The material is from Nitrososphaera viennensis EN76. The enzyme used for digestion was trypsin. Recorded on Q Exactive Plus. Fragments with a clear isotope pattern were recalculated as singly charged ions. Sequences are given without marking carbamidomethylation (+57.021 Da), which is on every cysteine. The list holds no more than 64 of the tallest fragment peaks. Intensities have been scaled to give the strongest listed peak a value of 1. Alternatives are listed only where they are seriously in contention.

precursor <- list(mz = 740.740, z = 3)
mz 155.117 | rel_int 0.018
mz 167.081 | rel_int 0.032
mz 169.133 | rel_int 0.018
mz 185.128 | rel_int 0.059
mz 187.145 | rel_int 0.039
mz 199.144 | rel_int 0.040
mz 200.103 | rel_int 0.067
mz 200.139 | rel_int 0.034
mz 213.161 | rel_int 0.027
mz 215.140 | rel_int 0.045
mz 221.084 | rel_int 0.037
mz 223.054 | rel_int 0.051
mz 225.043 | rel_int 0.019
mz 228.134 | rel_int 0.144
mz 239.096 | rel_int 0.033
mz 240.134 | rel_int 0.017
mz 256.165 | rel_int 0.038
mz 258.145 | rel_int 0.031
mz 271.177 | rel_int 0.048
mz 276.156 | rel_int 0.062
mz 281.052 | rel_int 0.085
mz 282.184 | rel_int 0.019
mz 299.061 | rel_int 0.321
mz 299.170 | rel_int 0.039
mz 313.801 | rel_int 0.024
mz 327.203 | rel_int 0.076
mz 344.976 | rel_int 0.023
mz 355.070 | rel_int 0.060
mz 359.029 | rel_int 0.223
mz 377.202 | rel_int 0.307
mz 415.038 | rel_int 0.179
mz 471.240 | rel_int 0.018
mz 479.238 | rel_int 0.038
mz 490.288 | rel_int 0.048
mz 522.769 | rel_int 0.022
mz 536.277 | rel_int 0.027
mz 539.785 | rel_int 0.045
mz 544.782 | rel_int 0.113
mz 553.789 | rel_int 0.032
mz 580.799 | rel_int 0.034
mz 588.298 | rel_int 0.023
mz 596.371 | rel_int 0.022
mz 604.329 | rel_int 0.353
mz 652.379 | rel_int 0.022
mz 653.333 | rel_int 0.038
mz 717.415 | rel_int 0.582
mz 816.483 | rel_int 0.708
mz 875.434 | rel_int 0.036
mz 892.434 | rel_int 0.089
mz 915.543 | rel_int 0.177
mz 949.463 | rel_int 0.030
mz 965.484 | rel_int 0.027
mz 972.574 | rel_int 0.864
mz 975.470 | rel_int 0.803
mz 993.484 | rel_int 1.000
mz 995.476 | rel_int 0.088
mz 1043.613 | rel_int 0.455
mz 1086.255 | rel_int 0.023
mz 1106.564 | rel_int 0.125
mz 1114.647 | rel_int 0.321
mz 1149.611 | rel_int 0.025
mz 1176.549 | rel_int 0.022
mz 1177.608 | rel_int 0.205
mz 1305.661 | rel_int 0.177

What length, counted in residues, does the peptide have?
21 amino acid residues.

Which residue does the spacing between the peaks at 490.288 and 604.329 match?
That is a gap of 114.041, so it matches asparagine (N) (residue mass 114.043).

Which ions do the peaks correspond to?
276.156,y(2)
377.202,y(3)
490.288,y(4)
604.329,y(5)
717.415,y(6)
816.483,y(7)
915.543,y(8)
972.574,y(9)
1043.613,y(10)
1114.647,y(11)
892.434,b(8)
993.484,b(9)
1106.564,b(10)
553.789,b(10)++
1177.608,b(11)
1305.661,b(13)
653.333,b(13)++
258.145,y(2)-H2O
975.470,b(9)-H2O
544.782,b(10)-H2O++
580.799,b(11)-NH3++
965.484,a(9)
1149.611,a(11)
185.128,int(AL)
187.145,int(TI-CO)
199.144,int(VV)
200.103,int(AAG)
200.139,int(LN-CO)
213.161,int(VL)
215.140,int(TI)
228.134,int(LN)
256.165,int(IAA)
299.170,int(AAGV)
327.203,int(VLN)

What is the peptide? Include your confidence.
{"FALRDMGTTIAAGVVLNITEK": "99%"}

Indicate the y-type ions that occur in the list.
y2, y3, y4, y5, y6, y7, y8, y9, y10 and y11.